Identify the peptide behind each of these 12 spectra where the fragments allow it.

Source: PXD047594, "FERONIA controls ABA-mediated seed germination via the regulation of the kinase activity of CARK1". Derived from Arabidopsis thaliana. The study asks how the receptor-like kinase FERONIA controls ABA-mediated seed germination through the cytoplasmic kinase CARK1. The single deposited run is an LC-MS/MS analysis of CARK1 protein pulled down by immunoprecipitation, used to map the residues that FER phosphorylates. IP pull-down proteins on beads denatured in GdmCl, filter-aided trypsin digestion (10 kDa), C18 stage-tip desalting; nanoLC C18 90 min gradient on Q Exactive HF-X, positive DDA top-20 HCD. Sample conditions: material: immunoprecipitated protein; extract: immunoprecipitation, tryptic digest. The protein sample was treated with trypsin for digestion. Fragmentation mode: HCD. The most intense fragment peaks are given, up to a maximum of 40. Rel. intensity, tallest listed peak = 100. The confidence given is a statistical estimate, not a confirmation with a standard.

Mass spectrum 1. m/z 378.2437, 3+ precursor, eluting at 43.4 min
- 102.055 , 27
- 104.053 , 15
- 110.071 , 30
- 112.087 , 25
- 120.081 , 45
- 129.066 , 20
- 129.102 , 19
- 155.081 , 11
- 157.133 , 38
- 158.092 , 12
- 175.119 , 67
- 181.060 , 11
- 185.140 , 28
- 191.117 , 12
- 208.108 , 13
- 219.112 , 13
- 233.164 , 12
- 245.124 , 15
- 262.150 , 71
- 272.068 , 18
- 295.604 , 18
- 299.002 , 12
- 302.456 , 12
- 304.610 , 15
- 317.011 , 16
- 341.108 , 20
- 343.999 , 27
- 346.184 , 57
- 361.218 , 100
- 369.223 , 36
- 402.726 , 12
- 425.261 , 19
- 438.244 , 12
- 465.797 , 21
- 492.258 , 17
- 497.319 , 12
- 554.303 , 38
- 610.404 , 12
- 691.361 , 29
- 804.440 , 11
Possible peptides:
1. ALQPLLKPPR, probability 0.40
2. other, probability 0.60
Annotation: 175.119 is y1, 157.133 is a2, 369.223 is y3, 112.087 is imm. R-NH3, 610.404 is y5, 497.319 is y4, 158.092 is y1-NH3

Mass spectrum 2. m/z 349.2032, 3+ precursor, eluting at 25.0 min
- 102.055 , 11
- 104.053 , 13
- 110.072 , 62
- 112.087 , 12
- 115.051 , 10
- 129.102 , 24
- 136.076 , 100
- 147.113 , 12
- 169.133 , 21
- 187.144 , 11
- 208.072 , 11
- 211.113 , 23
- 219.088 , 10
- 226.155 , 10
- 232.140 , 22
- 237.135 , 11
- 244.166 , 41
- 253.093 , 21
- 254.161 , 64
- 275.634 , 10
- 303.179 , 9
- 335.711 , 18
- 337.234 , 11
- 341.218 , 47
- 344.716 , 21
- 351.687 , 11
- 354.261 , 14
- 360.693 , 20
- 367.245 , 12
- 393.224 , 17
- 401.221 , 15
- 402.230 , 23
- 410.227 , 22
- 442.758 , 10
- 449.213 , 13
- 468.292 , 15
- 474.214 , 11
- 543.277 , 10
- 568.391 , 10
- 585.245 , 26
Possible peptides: no reliable match

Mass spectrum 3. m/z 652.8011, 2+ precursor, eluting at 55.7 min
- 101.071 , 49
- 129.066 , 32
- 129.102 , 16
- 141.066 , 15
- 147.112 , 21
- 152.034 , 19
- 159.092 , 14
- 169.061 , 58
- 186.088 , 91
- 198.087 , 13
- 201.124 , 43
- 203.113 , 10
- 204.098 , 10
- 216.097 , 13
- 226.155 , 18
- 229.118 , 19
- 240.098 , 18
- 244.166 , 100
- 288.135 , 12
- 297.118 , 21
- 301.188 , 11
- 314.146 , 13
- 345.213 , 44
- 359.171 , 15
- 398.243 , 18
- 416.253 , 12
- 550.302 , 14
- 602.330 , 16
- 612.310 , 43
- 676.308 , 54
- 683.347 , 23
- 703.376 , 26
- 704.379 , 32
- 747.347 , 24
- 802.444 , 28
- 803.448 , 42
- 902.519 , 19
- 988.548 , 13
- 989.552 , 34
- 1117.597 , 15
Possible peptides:
1. DLSNQAPDM(ox)AAR, probability 0.55
2. other, probability 0.45
Annotation: 676.308 is y6, 101.071 is imm. Q, 612.310 is y6-CH4SO, 201.124 is a2, 747.347 is y7, 683.347 is y7-CH4SO, 229.118 is b2

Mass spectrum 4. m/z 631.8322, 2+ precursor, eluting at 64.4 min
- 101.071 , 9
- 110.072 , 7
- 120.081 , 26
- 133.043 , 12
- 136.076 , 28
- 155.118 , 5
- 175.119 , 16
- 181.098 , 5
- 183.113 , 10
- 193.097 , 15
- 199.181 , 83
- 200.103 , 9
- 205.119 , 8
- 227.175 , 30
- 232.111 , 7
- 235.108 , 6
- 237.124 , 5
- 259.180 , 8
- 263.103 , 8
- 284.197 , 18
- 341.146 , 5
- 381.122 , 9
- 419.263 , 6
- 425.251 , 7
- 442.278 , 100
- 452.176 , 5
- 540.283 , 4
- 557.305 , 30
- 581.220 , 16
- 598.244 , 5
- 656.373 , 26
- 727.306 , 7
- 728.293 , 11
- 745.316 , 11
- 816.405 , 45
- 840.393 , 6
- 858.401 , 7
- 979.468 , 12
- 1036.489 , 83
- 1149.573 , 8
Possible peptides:
1. LLGYC(cam)VDGPLR, probability 0.99
Annotation: 442.278 is y4, 1036.489 is y9, 199.181 is a2, 816.405 is y7, 227.175 is b2, 557.305 is y5, 136.076 is imm. Y, 656.373 is y6, 284.197 is b3, 175.119 is y1, 979.468 is y8, 133.043 is imm. C(cam), 381.122 is int. GYC(cam), 1149.573 is y10, 425.251 is y4-NH3, 540.283 is y5-NH3

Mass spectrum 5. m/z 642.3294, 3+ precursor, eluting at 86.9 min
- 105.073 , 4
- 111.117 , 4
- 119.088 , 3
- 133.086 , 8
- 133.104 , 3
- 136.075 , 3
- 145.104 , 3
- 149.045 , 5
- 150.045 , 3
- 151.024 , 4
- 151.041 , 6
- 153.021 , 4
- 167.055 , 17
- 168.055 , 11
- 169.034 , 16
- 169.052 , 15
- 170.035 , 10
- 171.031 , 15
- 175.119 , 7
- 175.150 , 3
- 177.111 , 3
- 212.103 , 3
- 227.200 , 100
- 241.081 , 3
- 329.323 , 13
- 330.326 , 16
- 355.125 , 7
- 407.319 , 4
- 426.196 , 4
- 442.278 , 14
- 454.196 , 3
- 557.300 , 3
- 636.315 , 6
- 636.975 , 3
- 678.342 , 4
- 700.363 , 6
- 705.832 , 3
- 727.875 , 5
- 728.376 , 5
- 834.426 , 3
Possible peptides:
1. QENVVALLGYC(cam)VDGPLR, carrying a sodium ion in place of a proton (+21.982 Da) at an undetermined site, probability 0.40
2. other, probability 0.60
Annotation: 442.278 is y4, 175.119 is y1, 355.125 is b3-NH3, 636.315 is precursor-H2O+++, 728.376 is y13++ iso1, 727.875 is y13++, 678.342 is y6, 136.075 is imm. Y, 241.081 is b2-NH3, 834.426 is y15++, 454.196 is b4-NH3

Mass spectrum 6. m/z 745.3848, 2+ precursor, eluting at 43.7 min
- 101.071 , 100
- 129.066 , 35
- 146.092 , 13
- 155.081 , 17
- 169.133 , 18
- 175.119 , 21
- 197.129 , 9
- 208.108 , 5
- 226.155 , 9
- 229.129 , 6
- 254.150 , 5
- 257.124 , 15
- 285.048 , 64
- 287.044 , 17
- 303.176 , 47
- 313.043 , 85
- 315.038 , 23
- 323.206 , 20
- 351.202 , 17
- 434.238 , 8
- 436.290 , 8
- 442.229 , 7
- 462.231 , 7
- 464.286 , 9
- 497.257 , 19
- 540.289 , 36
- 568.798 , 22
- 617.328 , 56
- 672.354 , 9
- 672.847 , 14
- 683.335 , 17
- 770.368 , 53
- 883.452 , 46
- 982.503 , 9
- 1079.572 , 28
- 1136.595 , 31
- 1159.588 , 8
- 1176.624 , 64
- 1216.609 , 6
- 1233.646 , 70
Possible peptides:
1. GAQPGPVLSWH(cam)QR, probability 0.90
Annotation: 101.071 is a2, 1233.646 is y10, 617.328 is y10++, 770.368 is y5, 303.176 is y2, 883.452 is y6, 540.289 is y8++, 129.066 is b2, 1136.595 is y9, 1079.572 is y8, 568.798 is y9++, 175.119 is y1, 497.257 is y3, 169.133 is int. PV-CO, 351.202 is int. PGPV, 683.335 is y4, 155.081 is int. PG, 257.124 is b3, 672.847 is y11-NH3++, 672.354 is y11-H2O++, 464.286 is int. PGPVL, 197.129 is int. PV, 442.229 is y6++, 1216.609 is y10-NH3, 229.129 is a3, 254.150 is int. GPV

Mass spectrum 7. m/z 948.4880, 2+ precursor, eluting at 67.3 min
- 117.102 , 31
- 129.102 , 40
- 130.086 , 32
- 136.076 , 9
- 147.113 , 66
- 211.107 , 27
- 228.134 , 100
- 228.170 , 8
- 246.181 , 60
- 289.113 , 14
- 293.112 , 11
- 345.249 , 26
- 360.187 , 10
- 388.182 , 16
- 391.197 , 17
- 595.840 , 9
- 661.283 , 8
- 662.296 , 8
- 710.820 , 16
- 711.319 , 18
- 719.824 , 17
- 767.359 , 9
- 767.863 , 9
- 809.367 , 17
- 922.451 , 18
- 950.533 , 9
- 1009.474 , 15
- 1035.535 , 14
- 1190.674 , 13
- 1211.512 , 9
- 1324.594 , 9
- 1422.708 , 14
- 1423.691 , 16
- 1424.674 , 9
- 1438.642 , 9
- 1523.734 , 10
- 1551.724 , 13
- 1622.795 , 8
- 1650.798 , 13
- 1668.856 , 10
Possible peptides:
1. VQYEADFRPNMSIVVK, probability 0.99
Annotation: 228.134 is b2, 147.113 is y1, 246.181 is y2, 129.102 is y1-H2O, 130.086 is y1-NH3, 211.107 is b2-NH3, 345.249 is y3, 711.319 is b12-H2O++ iso1, 391.197 is b3, 719.824 is b12++, 710.820 is b12-H2O++, 1009.474 is b8, 1190.674 is y10, 1650.798 is b14, 1551.724 is b13, 293.112 is int. YE, 1523.734 is a13, 595.840 is y10++, 767.863 is b13-H2O++ iso1, 1438.642 is b12, 136.076 is imm. Y, 767.359 is b13-H2O++, 228.170 is y2-H2O, 1622.795 is a14

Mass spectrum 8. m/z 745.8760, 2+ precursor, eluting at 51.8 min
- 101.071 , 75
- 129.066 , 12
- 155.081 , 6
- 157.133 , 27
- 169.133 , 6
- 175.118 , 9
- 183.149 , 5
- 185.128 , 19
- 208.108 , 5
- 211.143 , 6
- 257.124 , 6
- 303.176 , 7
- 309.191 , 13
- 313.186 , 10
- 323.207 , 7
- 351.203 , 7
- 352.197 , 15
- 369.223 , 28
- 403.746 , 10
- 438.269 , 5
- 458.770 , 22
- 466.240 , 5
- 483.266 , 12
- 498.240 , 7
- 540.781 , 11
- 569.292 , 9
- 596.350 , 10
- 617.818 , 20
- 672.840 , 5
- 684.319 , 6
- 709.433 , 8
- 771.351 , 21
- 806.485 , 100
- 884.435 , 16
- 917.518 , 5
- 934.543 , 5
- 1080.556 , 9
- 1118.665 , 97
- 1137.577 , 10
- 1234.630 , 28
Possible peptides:
1. GAQPGPVLSW(diox)YQR, probability 0.90
Annotation: 101.071 is a2, 1234.630 is y10, 771.351 is y5, 617.818 is y10++, 884.435 is y6, 129.066 is b2, 540.781 is y8++, 1137.577 is y9, 175.118 is y1, 1080.556 is y8, 569.292 is y9++, 351.203 is int. PGPV, 303.176 is y2, 684.319 is y4, 257.124 is b3, 672.840 is y11-H2O++, 466.240 is y3

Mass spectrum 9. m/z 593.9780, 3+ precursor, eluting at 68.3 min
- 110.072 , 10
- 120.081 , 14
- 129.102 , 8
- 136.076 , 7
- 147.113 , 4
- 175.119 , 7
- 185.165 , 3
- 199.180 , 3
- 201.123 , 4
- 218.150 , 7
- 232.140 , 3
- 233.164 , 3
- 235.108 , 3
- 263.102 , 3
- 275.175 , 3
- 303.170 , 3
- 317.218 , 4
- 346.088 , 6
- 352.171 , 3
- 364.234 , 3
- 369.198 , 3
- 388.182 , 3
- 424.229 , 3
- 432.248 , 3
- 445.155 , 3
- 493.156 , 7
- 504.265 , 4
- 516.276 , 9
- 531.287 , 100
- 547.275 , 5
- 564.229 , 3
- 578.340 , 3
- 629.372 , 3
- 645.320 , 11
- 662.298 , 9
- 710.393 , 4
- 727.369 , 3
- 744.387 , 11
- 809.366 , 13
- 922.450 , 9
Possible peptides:
1. DIKSSNVLLFDDDVAK as its M+1 isotope, probability 0.99
Annotation: 120.081 is imm. F, 809.366 is y7, 645.320 is b6, 744.387 is b7, 922.450 is y8, 662.298 is y6, 129.102 is y1-H2O, 218.150 is y2, 493.156 is int. FDDD, 346.088 is int. DDD, 547.275 is y5, 201.123 is a2, 317.218 is y3, 147.113 is y1, 388.182 is int. SSNV, 445.155 is int. DDDV, 432.248 is y4, 263.102 is int. FD, 235.108 is int. FD-CO

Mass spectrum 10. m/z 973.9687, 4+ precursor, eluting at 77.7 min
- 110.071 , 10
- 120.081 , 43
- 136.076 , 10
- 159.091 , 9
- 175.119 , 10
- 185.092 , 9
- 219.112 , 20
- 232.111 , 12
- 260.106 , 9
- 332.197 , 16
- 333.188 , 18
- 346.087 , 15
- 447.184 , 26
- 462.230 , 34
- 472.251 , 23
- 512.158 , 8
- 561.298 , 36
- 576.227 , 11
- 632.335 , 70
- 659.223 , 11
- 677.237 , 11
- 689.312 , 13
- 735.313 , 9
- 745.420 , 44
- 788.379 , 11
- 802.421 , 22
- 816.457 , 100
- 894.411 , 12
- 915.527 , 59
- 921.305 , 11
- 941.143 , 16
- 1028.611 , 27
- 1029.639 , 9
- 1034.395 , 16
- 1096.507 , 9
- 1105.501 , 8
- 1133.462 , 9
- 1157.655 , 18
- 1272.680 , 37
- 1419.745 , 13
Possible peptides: no peptide assigned

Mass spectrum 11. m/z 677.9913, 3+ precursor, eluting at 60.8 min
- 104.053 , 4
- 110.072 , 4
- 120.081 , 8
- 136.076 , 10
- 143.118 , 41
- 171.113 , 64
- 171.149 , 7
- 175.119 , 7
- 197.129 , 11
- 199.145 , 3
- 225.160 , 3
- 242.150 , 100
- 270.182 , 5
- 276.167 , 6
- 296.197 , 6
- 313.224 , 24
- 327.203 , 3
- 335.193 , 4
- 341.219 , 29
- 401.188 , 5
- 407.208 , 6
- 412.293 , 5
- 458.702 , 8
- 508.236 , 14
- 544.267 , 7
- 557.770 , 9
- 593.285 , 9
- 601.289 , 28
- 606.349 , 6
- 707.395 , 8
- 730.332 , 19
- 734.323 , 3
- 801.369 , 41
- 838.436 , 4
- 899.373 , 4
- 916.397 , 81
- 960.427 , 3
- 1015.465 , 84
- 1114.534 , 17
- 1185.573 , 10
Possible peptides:
1. GTFGYHAPEYAMTGTLSTK, probability 0.75
2. other, probability 0.25
Annotation: 601.289 is y11++, 136.076 is imm. Y, 120.081 is imm. F, 707.395 is y7, 606.349 is y6, 110.072 is imm. H, 838.436 is y8, 335.193 is y3, 104.053 is imm. M, 734.323 is b7, 960.427 is b9

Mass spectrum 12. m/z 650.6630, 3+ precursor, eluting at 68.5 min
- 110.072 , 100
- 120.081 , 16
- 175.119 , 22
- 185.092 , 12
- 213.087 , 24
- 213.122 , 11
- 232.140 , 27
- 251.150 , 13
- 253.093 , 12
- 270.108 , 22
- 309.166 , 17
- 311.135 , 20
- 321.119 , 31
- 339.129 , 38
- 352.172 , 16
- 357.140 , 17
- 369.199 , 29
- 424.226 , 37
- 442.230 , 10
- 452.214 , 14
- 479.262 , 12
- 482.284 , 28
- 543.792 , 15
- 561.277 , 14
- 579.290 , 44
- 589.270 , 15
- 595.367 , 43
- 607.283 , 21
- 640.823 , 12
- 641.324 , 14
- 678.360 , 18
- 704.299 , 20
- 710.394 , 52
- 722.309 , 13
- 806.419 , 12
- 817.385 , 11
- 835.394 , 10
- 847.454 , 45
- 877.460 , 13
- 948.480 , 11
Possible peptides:
1. SKQPDQEFLAQVSMVSR, probability 0.90
Annotation: 579.290 is y5, 175.119 is y1, 678.360 is y6, 120.081 is imm. F, 561.277 is y5-H2O, 877.460 is y8, 806.419 is y7